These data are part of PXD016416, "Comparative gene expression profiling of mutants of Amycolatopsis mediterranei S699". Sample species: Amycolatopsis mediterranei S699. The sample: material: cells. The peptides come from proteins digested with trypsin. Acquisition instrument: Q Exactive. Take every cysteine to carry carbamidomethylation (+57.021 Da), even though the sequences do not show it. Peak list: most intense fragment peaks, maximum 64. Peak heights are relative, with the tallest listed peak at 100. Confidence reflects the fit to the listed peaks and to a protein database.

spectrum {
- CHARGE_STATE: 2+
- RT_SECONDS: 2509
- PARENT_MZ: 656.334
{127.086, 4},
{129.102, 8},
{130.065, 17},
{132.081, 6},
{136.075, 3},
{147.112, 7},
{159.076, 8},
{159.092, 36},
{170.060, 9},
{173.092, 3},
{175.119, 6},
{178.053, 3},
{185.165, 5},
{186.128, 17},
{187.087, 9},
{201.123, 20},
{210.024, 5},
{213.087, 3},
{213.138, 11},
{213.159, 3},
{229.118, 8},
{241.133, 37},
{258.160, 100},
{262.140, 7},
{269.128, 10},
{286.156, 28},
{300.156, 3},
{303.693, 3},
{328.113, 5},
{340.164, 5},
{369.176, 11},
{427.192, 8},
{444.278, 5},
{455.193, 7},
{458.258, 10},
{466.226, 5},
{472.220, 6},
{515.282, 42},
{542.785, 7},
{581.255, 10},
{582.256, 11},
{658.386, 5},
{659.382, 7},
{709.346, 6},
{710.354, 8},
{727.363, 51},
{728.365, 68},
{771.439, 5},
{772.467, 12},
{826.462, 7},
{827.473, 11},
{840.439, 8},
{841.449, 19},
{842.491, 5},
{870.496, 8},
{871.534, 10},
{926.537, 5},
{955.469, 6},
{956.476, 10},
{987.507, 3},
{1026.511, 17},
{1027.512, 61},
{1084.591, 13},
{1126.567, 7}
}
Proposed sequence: WVADIPDGPVDK
Confidence in the match: firm
Modifications: none; Matched intensity: 42%; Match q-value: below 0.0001; Precursor neutral mass: 1310.653 Da
Peak assignments:
  129.102 y1-H2O
  147.112 y1
  159.092 Imm-W
  258.160 a2
  262.140 y2
  286.156 b2
  300.156 int(ADI)
  369.176 int(DGPV)
  458.258 y4
  466.226 int(PDGPV)
  472.220 b4
  515.282 y5
  581.255 int(PDGPVD)
  709.346 y7-H2O
  727.363 y7
  840.439 y8
  955.469 y9
  1026.511 y10